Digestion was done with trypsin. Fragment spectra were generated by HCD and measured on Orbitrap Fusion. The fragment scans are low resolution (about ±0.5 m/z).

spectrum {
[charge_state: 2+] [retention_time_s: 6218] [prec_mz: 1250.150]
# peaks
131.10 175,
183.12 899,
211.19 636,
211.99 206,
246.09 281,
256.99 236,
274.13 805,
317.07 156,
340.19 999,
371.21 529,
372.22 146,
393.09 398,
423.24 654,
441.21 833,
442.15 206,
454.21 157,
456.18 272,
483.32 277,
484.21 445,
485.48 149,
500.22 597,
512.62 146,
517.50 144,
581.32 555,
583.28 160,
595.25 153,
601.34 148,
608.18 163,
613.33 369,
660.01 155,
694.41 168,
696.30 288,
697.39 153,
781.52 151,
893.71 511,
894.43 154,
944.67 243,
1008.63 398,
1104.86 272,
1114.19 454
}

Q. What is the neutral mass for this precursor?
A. Taking the proton mass 1.00728 off the m/z and then multiplying by 2 gives 2498.285 Da.

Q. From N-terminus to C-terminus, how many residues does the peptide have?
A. 23 residues in total.

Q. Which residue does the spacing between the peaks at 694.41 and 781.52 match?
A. Gap of 87.11 observed, consistent with residue mass 87.03 for serine (S).

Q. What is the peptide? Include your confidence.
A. IC[+57.0215]PIETPEGPNIGLINSLSTFAR - firm, 98%

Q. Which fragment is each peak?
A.
393.09: y3
581.32: y5
694.41: y6
781.52: y7
1008.63: y9
893.71: y17^2
274.13: b2
371.21: b3
484.21: b4
613.33: b5
595.25: b5-H2O
696.30: b6-H2O
456.18: a4
246.09: a2 or y2
372.22: b3 13C
697.39: b6-H2O 13C

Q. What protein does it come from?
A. DNA-directed RNA polymerase subunit beta (rpoB, A0ABU5LLR7, Sphingomonas sanguinis), residues 577 to 599.

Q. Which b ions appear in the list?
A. b2, b3, b4 and b5.